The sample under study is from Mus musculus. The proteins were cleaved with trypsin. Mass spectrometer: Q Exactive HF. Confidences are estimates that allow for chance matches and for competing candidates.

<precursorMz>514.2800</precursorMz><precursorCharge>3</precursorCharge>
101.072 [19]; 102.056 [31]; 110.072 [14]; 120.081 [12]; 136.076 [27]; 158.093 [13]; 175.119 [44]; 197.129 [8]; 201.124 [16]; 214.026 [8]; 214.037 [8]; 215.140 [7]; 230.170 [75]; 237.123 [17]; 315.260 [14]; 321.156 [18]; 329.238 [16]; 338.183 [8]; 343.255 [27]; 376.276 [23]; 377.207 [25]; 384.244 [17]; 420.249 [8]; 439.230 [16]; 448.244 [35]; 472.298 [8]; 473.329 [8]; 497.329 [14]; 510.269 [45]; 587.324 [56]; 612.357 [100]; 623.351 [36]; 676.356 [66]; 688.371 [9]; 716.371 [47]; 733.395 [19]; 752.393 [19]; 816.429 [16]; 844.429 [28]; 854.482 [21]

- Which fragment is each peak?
  imm. E (102.056) | imm. Y (136.076) | y1-17 (158.093) | y1 (175.119) | whole tag (230.170) | y2-17 (321.156) | y2 (338.183) | b1 (377.207) | b2-64 (384.244) | a2 (420.249) | y3 (439.230) | b2 (448.244) | b3-64 (497.329) | y4 (510.269) | b4-64 (612.357) | y5 (623.351) | b4 (676.356) | y6 (752.393) | b6-64 (854.482)

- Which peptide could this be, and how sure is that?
  * [TMT6plex]-M[Oxidation]ALDIEIATYR, probability 99%

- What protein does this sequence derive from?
  Vimentin (Vim, P20152), residues 391 to 401 (other genes whose proteins hold it: 1).

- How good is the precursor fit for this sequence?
  Against the calculated m/z of 514.2796, the error is +0.8 ppm.

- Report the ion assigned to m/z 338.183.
  Ion: y2. m/z: 338.183. Corresponds to the last 2 residues (YR), charge 1+.